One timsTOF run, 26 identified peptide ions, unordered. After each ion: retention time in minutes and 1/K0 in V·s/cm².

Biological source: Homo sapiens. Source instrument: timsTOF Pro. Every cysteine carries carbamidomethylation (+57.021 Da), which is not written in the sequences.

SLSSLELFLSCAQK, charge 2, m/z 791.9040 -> 1/K0 1.047, RT 82.2 min
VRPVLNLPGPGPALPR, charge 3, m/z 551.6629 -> 1/K0 0.790, RT 61.5 min
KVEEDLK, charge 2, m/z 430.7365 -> 1/K0 0.793, RT 4.7 min
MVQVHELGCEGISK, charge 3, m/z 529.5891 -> 1/K0 0.785, RT 39.1 min
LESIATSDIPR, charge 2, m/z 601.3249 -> 1/K0 0.909, RT 56.5 min
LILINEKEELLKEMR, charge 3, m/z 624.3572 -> 1/K0 0.852, RT 75.0 min
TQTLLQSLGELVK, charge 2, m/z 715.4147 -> 1/K0 1.013, RT 90.2 min
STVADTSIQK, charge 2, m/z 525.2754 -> 1/K0 0.839, RT 22.2 min
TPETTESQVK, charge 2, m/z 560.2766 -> 1/K0 0.860, RT 15.9 min
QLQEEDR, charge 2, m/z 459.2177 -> 1/K0 0.802, RT 4.6 min
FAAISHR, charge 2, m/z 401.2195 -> 1/K0 0.776, RT 14.8 min
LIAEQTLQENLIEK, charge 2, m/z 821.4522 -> 1/K0 1.065, RT 62.1 min
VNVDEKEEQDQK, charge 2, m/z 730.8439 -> 1/K0 0.999, RT 15.3 min
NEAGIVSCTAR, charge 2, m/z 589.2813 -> 1/K0 0.890, RT 26.4 min
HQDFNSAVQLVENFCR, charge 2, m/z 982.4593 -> 1/K0 1.154, RT 72.5 min
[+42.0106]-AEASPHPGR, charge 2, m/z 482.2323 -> 1/K0 0.795, RT 16.8 min
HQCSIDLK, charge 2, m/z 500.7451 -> 1/K0 0.847, RT 18.3 min
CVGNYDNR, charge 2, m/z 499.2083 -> 1/K0 0.834, RT 13.5 min
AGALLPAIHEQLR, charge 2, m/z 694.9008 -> 1/K0 1.030, RT 51.7 min
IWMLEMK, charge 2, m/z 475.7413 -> 1/K0 0.837, RT 67.2 min
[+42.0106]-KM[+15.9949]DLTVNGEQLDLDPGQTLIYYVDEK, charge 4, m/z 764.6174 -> 1/K0 0.837, RT 82.5 min
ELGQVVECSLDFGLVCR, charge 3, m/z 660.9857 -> 1/K0 0.907, RT 86.3 min
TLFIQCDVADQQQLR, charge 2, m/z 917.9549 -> 1/K0 1.106, RT 61.0 min
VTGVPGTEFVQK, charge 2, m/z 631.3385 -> 1/K0 0.926, RT 46.4 min
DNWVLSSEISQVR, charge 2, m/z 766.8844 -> 1/K0 1.027, RT 70.6 min
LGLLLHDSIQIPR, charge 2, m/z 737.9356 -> 1/K0 1.098, RT 68.7 min